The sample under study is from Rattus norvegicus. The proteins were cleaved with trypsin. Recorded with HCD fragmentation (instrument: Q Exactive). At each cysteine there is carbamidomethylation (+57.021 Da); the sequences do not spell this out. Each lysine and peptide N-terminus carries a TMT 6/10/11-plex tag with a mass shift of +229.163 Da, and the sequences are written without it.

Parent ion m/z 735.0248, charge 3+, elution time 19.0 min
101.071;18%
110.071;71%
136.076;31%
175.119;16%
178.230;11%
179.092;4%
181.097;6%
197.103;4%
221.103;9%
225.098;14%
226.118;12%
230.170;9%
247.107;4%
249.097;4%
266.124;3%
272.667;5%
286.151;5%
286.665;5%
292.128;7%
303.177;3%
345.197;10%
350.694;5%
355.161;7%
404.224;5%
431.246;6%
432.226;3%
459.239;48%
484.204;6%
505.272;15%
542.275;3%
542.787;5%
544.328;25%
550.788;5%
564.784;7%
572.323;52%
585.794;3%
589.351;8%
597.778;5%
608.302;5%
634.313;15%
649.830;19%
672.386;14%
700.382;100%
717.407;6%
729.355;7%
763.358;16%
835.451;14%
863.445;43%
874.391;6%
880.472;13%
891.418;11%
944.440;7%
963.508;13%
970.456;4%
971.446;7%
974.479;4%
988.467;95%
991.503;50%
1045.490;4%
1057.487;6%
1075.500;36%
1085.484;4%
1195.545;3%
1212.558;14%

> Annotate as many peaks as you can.
101.071 imm(Q), 110.071 imm(H), 136.076 imm(Y), 175.119 y1, 197.103 internal-HS-CO, 225.098 internal-HS, 226.118 internal-PQ, 230.170 whole tag, 266.124 internal-QH, 286.151 y2-NH3, 292.128 internal-QY, 303.177 y2, 345.197 b1, 355.161 internal-PQE, 404.224 y3, 431.246 a2, 459.239 b2, 484.204 internal-PQEE, 505.272 y4, 544.328 a3, 564.784 b7²⁺, 572.323 b3, 597.778 y10-H2O²⁺, 608.302 b8²⁺, 634.313 y5, 672.386 a4, 700.382 b4, 763.358 y6, 835.451 a5, 863.445 b5, 874.391 y7-NH3, 891.418 y7, 963.508 a6, 970.456 y8-H2O, 971.446 y8-NH3, 974.479 b6-NH3, 988.467 y8, 991.503 b6, 1057.487 y9-H2O, 1075.500 y9, 1212.558 y10

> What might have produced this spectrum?
DNIQYQHSPQEETTQR
Confidence in the match: high, 99%

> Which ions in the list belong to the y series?
y1, y2, y3, y4, y5, y6, y7, y8, y9 and y10.

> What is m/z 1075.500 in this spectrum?
The peak at m/z 1075.500 is the ion y9, which here means the last 9 residues (SPQEETTQR), charge 1+.